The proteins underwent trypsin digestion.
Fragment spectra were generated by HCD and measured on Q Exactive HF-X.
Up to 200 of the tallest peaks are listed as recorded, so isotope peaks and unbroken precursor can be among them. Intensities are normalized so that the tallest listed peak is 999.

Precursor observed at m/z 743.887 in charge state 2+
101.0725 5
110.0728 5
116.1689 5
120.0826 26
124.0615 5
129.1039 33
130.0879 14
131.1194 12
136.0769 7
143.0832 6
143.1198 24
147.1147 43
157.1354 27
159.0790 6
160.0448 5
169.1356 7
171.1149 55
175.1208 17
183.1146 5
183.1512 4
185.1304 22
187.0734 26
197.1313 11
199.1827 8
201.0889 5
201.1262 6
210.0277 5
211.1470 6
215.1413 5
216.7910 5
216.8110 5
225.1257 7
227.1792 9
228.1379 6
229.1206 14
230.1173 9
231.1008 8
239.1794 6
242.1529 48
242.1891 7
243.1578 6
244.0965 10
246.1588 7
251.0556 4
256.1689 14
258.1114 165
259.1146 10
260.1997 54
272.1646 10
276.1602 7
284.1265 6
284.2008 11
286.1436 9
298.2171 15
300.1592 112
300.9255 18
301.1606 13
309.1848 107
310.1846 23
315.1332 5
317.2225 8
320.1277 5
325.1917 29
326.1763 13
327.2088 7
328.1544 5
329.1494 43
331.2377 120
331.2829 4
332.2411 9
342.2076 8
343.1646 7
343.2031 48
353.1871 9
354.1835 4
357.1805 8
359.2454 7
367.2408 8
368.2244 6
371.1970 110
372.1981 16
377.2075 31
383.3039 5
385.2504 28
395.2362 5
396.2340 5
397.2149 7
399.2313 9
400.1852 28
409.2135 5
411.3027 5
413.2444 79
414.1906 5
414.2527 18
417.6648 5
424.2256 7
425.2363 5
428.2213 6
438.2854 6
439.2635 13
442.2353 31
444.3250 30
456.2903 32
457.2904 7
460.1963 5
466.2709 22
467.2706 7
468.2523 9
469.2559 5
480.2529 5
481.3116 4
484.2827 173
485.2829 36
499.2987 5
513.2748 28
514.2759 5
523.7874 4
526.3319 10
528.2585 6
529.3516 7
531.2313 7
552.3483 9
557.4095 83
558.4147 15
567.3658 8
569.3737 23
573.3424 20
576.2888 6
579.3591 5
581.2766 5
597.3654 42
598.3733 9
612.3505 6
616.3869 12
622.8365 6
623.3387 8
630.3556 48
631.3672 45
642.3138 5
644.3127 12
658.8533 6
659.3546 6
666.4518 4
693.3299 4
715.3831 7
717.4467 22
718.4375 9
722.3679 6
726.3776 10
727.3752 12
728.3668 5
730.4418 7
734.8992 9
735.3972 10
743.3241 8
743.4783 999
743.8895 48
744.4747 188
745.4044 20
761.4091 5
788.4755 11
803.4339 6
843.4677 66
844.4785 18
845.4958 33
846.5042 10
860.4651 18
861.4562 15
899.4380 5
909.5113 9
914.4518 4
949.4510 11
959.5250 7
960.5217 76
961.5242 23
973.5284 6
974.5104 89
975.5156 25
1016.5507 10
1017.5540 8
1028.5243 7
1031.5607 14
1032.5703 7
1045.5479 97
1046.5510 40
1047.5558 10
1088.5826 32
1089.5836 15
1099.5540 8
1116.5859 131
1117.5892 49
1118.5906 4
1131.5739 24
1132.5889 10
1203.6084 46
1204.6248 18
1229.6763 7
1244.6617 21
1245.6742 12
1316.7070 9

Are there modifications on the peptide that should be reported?
No, nothing to report.

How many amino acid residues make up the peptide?
The peptide is 15 residues long.

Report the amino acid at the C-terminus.
It is lysine (K).

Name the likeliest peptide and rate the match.
ADAIAAMVNGPVTEK
Posterior probability: 0.90

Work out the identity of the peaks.
y1-H2O = 129.1039, y1-NH3 = 130.0879, y1 = 147.1147, a2 = 159.0790, b2 = 187.0734, a3 = 230.1173, int. AIA = 256.1689, b3 = 258.1114, b3 isotope = 259.1146, y2 = 276.1602, int. DAI = 300.1592, int. DAI isotope = 301.1606, int. AIAA = 327.2088, a4 = 343.2031, b4-H2O = 353.1871, b4 = 371.1970, b4 isotope = 372.1981, y3 = 377.2075, b5-H2O = 424.2256, b5 = 442.2353, b6 = 513.2748, b6 isotope = 514.2759, y6 = 630.3556, b7 = 644.3127, y7-NH3 = 727.3752, precursor++ = 743.8895, y8 = 843.4677, y8 isotope = 844.4785, b10 = 914.4518, y9 = 974.5104, y9 isotope = 975.5156, y10-NH3 = 1028.5243, y10 = 1045.5479, y10 isotope = 1046.5510, y10 2nd isotope = 1047.5558, y11-NH3 = 1099.5540, y11 = 1116.5859, y11 isotope = 1117.5892, y11 2nd isotope = 1118.5906, y12 = 1229.6763